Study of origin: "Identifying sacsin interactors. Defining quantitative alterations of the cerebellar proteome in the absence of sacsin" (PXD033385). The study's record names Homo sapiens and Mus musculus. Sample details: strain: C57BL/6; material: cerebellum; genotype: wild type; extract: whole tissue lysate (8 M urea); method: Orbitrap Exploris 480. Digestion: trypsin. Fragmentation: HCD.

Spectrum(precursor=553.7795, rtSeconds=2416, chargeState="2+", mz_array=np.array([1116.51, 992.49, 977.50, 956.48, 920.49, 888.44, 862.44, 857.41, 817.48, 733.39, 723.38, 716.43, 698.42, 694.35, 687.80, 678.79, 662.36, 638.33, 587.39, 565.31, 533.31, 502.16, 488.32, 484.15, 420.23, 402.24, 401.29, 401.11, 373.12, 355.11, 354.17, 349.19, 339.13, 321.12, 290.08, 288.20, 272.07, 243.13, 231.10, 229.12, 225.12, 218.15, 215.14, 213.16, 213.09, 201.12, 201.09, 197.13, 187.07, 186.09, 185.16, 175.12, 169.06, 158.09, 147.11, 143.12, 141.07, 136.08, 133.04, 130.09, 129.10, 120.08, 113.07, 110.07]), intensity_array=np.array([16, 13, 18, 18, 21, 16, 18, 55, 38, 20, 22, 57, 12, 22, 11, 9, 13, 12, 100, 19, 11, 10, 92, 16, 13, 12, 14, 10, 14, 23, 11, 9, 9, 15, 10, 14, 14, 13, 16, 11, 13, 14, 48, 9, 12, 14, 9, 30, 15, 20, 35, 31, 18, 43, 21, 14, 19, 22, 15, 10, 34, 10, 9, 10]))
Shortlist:
#1 EGCTEVSLLR (prob. 0.99)
Mods: none; Calculated mass: 1105.5438 Da; Precursor error: +0.6 ppm; Cleavages seen: 9 of 9; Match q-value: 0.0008; Precursor neutral mass: 1105.544 Da; Stretches of unproven order: none
Peak labels:
y1-NH3: 158.09
b2-H2O: 169.06
y1: 175.12
b2: 187.07
b3-H2O: 272.07
y2: 288.20
b3: 290.08
b4-H2O: 373.12
y3: 401.29
y4: 488.32
b5-H2O: 502.16
y5: 587.39
y6-H2O: 698.42
y6: 716.43
y7: 817.48
y8: 920.49
y9: 977.50